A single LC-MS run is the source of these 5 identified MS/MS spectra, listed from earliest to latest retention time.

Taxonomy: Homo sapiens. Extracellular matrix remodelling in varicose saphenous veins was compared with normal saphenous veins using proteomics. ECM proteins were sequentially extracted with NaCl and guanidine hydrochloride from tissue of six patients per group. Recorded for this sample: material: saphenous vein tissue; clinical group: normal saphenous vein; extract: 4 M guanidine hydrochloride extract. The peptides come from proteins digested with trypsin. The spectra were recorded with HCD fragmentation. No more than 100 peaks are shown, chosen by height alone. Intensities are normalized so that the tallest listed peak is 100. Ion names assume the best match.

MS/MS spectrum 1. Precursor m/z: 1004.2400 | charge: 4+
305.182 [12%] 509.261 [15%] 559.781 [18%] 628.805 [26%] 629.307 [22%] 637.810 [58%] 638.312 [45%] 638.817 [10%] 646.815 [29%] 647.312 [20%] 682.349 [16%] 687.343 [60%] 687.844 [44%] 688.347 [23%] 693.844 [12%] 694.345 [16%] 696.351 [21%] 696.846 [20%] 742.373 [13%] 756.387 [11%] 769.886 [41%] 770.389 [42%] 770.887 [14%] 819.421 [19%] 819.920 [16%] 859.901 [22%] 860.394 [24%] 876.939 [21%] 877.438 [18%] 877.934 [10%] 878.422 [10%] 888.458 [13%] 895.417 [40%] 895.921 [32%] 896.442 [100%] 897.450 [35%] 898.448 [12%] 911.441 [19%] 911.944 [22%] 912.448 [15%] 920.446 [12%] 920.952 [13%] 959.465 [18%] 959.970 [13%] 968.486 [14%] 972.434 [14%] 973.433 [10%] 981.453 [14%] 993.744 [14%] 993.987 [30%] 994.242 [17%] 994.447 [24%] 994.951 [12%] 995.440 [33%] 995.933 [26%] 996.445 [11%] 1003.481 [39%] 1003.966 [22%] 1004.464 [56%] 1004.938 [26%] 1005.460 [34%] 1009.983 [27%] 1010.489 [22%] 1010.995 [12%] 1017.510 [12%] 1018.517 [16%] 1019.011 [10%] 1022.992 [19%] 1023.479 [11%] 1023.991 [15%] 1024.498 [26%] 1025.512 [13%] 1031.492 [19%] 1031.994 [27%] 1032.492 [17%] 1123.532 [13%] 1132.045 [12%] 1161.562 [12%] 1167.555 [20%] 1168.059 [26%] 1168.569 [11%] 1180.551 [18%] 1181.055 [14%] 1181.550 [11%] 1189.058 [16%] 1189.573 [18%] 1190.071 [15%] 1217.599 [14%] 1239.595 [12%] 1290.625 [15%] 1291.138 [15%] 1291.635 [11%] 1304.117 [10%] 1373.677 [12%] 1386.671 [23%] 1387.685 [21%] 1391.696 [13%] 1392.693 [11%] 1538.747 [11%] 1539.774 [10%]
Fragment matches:
305.182,y3 +ASK
742.373,y8
896.442,y10 +PG
1024.498,y12 +GA
1161.562,y13 +H
1386.671,y15 +PQ
693.844,y15²⁺
859.901,y18²⁺ +TC[Carbamidomethyl]A
895.417,y19²⁺ +A
1031.492,y21²⁺ +TK[Carbamyl]
1189.058,y24²⁺ +DSL
888.458,b8
1017.510,b9 +E
509.261,b9²⁺
559.781,b10²⁺ +T
646.815,b12²⁺ +SS
1391.696,b13 +V
696.351,b13²⁺
1538.747,b14 +F
769.886,b14²⁺
819.421,b15²⁺ +V
876.939,b16²⁺ +D
920.446,b17²⁺ +S
878.422,y10-H2O
1022.992,y21-NH3²⁺
1180.551,y24-NH3²⁺
637.810,b12-H2O²⁺
1373.677,b13-H2O
687.343,b13-H2O²⁺
911.441,b17-H2O²⁺
968.486,b18-NH3²⁺
1018.517,b19-H2O²⁺
638.312,b12-H2O²⁺ iso1
638.817,b12-H2O²⁺ iso2
647.312,b12²⁺ iso1
687.844,b13-H2O²⁺ iso1
688.347,b13-H2O²⁺ iso2
694.345,y15²⁺ iso1
696.846,b13²⁺ iso1
770.389,b14²⁺ iso1
770.887,b14²⁺ iso2
819.920,b15²⁺ iso1
877.438,b16²⁺ iso1
877.934,b16²⁺ iso2
895.921,y19²⁺ iso1
897.450,y10 iso1
898.448,y10 iso2
911.944,b17-H2O²⁺ iso1
912.448,b17-H2O²⁺ iso2
920.952,b17²⁺ iso1
1019.011,b19-H2O²⁺ iso1
1031.994,y21²⁺ iso1
1032.492,y21²⁺ iso2
1181.055,y24-NH3²⁺ iso1
1181.550,y24-NH3²⁺ iso2
1387.685,y15 iso1
1392.693,b13 iso1
First choice: LVSNHSLHETSSVFVDSLTK[Carbamyl]ATC[Carbamidomethyl]APQHGAPGPGPADASK
P(correct): 0.99

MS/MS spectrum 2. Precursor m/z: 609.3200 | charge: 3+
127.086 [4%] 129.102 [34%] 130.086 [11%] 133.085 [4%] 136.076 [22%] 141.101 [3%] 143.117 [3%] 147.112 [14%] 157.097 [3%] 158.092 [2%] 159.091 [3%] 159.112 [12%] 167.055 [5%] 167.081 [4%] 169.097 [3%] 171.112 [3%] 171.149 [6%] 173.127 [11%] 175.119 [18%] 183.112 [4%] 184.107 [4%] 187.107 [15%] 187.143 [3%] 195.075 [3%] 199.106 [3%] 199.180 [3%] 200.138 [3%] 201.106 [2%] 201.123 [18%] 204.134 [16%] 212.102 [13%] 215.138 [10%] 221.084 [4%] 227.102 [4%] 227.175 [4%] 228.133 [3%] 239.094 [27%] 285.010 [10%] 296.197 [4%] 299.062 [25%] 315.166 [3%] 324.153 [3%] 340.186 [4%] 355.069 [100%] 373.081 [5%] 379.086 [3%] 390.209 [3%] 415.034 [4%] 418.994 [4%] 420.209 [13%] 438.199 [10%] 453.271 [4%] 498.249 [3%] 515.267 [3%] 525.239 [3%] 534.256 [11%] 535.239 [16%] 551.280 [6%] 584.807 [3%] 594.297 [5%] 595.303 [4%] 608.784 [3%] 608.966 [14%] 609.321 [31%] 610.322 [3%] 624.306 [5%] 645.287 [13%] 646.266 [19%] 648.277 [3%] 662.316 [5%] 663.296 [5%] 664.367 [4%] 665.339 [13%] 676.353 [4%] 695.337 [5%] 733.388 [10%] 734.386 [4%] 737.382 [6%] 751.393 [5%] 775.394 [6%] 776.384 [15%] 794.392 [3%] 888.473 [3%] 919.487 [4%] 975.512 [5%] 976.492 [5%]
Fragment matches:
147.112,y1 +K
204.134,y2 +G
420.209,y4 +SE
535.239,y5 +N[Deamidated]
663.296,y6 +Q
776.384,y7 +L
976.492,y9 +SL
187.107,b2 +VS
624.306,b6
737.382,b7 +L
129.102,y1-H2O
130.086,y1-NH3
315.166,y3-H2O
645.287,y6-H2O
646.266,y6-NH3
169.097,b2-H2O
919.487,b9-H2O
159.112,a2
609.321,prec³⁺
340.186,internal PEL
438.199,internal PNPE
453.271,internal PELL
551.280,internal PNPEL
664.367,internal PNPELL
First choice: VSPNPELLSLLQN[Deamidated]SEGK
P(correct): 0.90
Other contenders: VSPNPELLSLLQ[Deamidated]NSEGK (0.05)
The site of the modification is ambiguous.

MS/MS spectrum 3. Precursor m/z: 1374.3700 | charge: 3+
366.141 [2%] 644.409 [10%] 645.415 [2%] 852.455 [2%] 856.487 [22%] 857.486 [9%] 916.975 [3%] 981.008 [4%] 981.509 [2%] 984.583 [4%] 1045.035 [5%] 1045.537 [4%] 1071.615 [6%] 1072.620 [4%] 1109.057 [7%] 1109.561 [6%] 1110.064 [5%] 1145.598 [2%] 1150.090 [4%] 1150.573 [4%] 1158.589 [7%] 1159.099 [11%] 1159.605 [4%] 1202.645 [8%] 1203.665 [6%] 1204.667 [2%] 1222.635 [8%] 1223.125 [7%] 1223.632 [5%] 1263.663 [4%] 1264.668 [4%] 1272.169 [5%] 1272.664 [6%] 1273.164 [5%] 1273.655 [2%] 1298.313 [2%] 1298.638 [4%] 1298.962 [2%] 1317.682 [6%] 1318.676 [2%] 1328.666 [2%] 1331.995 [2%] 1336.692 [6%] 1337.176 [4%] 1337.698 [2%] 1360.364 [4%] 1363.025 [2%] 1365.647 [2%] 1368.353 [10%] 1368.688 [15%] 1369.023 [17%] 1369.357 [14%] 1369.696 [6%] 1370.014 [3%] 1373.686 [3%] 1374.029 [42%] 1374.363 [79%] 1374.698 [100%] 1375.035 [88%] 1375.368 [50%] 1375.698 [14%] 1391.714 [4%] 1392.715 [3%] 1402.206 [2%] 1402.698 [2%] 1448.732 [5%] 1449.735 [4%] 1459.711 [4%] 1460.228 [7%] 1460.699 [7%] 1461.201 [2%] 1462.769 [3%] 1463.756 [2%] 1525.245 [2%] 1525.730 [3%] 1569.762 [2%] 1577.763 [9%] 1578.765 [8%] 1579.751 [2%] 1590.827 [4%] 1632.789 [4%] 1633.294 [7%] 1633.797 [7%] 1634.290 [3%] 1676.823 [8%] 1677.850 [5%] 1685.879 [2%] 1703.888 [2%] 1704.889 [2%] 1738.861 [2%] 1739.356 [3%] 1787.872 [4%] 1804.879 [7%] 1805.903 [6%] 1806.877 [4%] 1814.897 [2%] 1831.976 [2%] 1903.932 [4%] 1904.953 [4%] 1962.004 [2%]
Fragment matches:
644.409,y6
856.487,y8 +PD
984.583,y9 +K
1071.615,y10 +S
1202.645,y11 +M
1317.682,y12 +D
1448.732,y13 +M
1577.763,y14 +E
1676.823,y15 +V
1804.879,y16 +Q
1903.932,y17 +V
1298.313,y33³⁺
1150.573,b9
1263.663,b10 +L
1391.714,b11 +Q
1462.769,b12 +A
1590.827,b13 +Q
1703.888,b14 +L
852.455,b14²⁺
1831.976,b15 +Q
981.008,b16²⁺ +E
1045.035,b17²⁺ +Q
1109.057,b18²⁺ +Q
1158.589,b19²⁺ +V
1222.635,b20²⁺ +Q
1272.169,b21²⁺ +V
1336.692,b22²⁺ +E
1402.206,b23²⁺ +M
1459.711,b24²⁺ +D
1525.245,b25²⁺ +M
1632.789,b27²⁺ +SK
1738.861,b29²⁺ +PD
1787.872,y16-NH3
1685.879,b14-H2O
1150.090,b19-NH3²⁺
1368.353,prec-NH3³⁺
1374.029,prec³⁺
645.415,y6 iso1
857.486,y8 iso1
981.509,b16²⁺ iso1
1045.537,b17²⁺ iso1
1072.620,y10 iso1
1109.561,b18²⁺ iso1
1110.064,b18²⁺ iso2
1159.099,b19²⁺ iso1
1159.605,b19²⁺ iso2
1264.668,b10 iso1
1272.664,b21²⁺ iso1
1273.164,b21²⁺ iso2
1273.655,b21²⁺ iso3
1298.638,y33³⁺ iso1
1298.962,y33³⁺ iso2
1318.676,y12 iso1
1368.688,prec-NH3³⁺ iso1
1369.023,prec-NH3³⁺ iso2
1369.357,prec-NH3³⁺ iso3
1374.363,prec³⁺ iso1
1374.698,prec³⁺ iso2
1375.035,prec³⁺ iso3
1392.715,b11 iso1
1402.698,b23²⁺ iso1
1449.735,y13 iso1
1578.765,y14 iso1
1633.294,b27²⁺ iso1
1633.797,b27²⁺ iso2
1634.290,b27²⁺ iso3
1704.889,b14 iso1
1739.356,b29²⁺ iso1
First choice: KVHEEEIRELQAQLQEQQVQVEMDMSKPDLTAALR selected as M+1
P(correct): 0.90

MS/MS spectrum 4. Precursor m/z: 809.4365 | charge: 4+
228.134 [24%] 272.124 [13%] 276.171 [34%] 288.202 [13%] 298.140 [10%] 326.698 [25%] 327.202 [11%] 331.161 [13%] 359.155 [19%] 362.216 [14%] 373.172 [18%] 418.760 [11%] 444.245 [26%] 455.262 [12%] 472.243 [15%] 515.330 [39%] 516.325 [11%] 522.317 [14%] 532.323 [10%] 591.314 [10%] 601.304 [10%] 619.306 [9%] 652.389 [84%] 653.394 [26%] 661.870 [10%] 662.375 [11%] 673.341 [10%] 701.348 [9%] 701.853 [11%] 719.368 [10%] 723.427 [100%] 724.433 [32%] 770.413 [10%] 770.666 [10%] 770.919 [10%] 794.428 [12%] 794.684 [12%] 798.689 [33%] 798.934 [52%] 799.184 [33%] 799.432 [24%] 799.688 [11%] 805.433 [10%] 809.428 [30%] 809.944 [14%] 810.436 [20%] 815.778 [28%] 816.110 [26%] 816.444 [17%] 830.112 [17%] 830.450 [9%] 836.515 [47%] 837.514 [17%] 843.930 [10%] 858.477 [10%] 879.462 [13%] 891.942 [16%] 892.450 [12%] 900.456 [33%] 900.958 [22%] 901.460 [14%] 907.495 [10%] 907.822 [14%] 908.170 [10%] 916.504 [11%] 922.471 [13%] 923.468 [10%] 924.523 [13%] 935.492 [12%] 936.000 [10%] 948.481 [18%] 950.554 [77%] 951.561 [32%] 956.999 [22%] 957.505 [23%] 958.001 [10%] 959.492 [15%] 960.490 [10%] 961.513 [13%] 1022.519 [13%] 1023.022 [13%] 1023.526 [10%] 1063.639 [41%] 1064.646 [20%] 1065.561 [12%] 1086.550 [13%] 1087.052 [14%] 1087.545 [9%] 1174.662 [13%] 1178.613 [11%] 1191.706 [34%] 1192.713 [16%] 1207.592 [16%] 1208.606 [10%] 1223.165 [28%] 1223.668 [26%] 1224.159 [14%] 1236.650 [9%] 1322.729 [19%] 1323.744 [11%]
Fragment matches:
288.202,y2 +LR
515.330,y4 +NI
652.389,y5 +H
326.698,y5²⁺
723.427,y6 +A
362.216,y6²⁺
836.515,y7 +L
418.760,y7²⁺
950.554,y8 +N
1063.639,y9 +L
532.323,y9²⁺
1191.706,y10 +Q
1322.729,y11 +M
661.870,y11²⁺
924.523,y16²⁺
662.375,y17³⁺ +H
1223.165,y21²⁺
815.778,y21³⁺
858.477,y22³⁺ +K
907.495,y23³⁺ +F
770.413,y27⁴⁺
359.155,b3 +[Carbamyl]-LSD
900.456,b16²⁺
956.999,b17²⁺ +L
1022.519,b18²⁺ +M
1086.550,b19²⁺ +Q
1174.662,y10-NH3
891.942,b16-NH3²⁺
948.481,b17-NH3²⁺
331.161,a3
228.134,internal NL
272.124,internal DGV
276.171,internal FK
327.202,y5²⁺ iso1
653.394,y5 iso1
724.433,y6 iso1
770.666,y27⁴⁺ iso1
770.919,y27⁴⁺ iso2
816.110,y21³⁺ iso1
816.444,y21³⁺ iso2
837.514,y7 iso1
892.450,b16-NH3²⁺ iso1
900.958,b16²⁺ iso1
901.460,b16²⁺ iso2
907.822,y23³⁺ iso1
951.561,y8 iso1
957.505,b17²⁺ iso1
958.001,b17²⁺ iso2
1023.022,b18²⁺ iso1
1023.526,b18²⁺ iso2
1064.646,y9 iso1
1087.052,b19²⁺ iso1
1087.545,b19²⁺ iso2
1192.713,y10 iso1
1223.668,y21²⁺ iso1
First choice: [Carbamyl]-LSDGVFKPDTFHGLKNLMQLNLAHNILR
P(correct): 0.98

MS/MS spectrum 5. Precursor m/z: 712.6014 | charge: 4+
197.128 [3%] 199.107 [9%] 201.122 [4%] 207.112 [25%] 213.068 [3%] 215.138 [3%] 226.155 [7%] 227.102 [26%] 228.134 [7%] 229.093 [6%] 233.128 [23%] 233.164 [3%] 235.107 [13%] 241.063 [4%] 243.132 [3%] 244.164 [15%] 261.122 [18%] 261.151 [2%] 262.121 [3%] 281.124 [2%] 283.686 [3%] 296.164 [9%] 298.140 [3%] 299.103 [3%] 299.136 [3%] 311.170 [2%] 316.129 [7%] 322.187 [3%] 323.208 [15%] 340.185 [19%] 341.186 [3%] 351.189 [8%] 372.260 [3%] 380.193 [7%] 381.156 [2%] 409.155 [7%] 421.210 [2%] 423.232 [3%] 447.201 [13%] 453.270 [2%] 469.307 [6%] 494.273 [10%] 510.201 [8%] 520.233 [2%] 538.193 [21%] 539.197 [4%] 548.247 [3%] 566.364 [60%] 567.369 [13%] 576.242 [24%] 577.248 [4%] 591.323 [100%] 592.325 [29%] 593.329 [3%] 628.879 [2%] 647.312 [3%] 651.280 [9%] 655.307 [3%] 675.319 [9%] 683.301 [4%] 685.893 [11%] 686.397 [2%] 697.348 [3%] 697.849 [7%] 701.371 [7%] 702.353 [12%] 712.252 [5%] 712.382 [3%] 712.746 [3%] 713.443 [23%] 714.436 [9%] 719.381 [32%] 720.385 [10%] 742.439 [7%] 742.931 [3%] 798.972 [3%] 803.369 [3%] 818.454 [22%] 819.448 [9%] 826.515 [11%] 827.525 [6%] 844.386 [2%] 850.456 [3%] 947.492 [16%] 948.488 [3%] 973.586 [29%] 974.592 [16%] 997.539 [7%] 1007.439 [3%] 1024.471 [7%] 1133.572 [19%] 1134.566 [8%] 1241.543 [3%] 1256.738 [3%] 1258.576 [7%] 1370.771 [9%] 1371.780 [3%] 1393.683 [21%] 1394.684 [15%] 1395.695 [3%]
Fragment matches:
322.187,y2 +FR
423.232,y3 +T
494.273,y4 +A
591.323,y5 +P
296.164,y5²⁺
719.381,y6 +Q
818.454,y7 +V
947.492,y8 +E
1133.572,y9 +W
1393.683,y11 +PY
697.348,y11²⁺
235.107,b2 +AY
683.301,b6
1258.576,b11
701.371,y6-H2O
702.353,y6-NH3
351.189,y6-H2O²⁺
1241.543,b11-NH3
207.112,a2
655.307,a6
311.170,internal NPV
447.201,internal PYW
576.242,internal PYWE
803.369,internal PYWEVQ
577.248,internal PYWE iso1
592.325,y5 iso1
593.329,y5 iso2
720.385,y6 iso1
948.488,y8 iso1
1134.566,y9 iso1
1394.684,y11 iso1
1395.695,y11 iso2
First choice: AYYN[Deamidated]GISLFNNPVPYWEVQPATFR
P(correct): 0.99